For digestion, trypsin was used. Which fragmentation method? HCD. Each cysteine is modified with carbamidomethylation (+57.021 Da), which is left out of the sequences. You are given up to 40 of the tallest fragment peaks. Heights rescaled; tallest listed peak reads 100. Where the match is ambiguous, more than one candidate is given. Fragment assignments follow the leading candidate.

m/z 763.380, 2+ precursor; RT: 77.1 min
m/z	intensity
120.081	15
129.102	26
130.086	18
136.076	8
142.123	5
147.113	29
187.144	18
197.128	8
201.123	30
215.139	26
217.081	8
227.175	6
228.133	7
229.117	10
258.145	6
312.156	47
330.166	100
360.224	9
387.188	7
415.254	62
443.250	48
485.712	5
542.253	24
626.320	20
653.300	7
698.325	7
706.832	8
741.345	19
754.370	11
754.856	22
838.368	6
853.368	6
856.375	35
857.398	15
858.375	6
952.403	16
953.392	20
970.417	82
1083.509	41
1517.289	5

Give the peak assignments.
147.113: y1 +K, 360.224: y3 +NV, 626.320: y5 +HE, 741.345: y6 +D, 856.375: y7 +N[+0.9840], 970.417: y8 +N, 485.712: y8++, 1083.509: y9 +I, 542.253: y9++, 706.832: y12++ +TDI, 215.139: b2 +LT, 330.166: b3 +D, 443.250: b4 +I, 129.102: y1-H2O, 130.086: y1-NH3, 838.368: y7-H2O, 952.403: y8-H2O, 953.392: y8-NH3, 698.325: y12-NH3++, 197.128: b2-H2O, 312.156: b3-H2O, 187.144: a2, 415.254: a4, 754.370: prec-H2O++, 754.856: prec-NH3++, 201.123: internal-DI-CO, 217.081: internal-TD, 227.175: internal-II, 228.133: internal-IN, 229.117: internal-DI

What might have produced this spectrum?
LTDIINN[+0.9840]DHENVK, probability 0.98